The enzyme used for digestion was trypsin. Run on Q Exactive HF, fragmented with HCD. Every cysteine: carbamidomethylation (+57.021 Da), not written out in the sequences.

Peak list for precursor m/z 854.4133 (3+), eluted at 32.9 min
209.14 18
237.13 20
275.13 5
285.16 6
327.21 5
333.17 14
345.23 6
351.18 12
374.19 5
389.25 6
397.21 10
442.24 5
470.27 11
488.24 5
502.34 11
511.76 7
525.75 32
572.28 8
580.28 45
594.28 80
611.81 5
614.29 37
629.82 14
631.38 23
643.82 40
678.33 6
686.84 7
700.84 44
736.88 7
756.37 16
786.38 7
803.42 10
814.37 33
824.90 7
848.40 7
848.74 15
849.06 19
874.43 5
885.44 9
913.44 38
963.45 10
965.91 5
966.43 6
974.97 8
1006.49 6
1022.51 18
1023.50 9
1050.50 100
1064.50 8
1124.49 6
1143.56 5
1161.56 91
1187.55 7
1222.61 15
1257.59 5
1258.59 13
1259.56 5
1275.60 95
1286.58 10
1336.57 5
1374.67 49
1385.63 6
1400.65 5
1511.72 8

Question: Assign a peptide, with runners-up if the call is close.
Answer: GLRDGDAEVHHVNPTCGDEITLR - very high

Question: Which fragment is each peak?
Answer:
y(3)+: 389.25
y(4)+: 502.34
y(5)+: 631.38
y(7)+: 803.42
y(8)+: 963.45
y(9)+: 1064.50
y(10)+: 1161.56
y(11)+: 1275.60
y(12)+: 1374.67
y(13)+: 1511.72
y(13)++: 756.37
y(14)++: 824.90
y(15)++: 874.43
b(3)+: 327.21
b(4)+: 442.24
b(6)+: 614.29
b(8)+: 814.37
b(9)+: 913.44
b(10)+: 1050.50
b(10)++: 525.75
b(11)+: 1187.55
b(11)++: 594.28
b(12)++: 643.82
b(13)++: 700.84
y(10)-H2O+: 1143.56
y(10)-H2O++: 572.28
y(11)-H2O+: 1257.59
a(8)+: 786.38
a(9)+: 885.44
a(10)+: 1022.51
p-H2O+++: 848.40
p-NH3+++: 848.74
internal VH-CO: 209.14
internal VH: 237.13
internal HH: 275.13
internal HVN: 351.18
internal VHH: 374.19
internal HHVN: 488.24

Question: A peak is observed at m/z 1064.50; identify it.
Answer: The peak at m/z 1064.50 is the ion y(9)+, which here means the last 9 residues (TCGDEITLR), charge 1+.

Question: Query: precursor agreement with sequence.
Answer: m/z (calc) = 854.4102; error = +3.6 ppm.

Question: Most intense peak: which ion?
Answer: The peak at m/z 1050.50 belongs to b(10)+, i.e. the first 10 residues (GLRDGDAEVH), charge 1+.

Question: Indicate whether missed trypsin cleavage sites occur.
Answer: The number of missed sites is 1: after R3.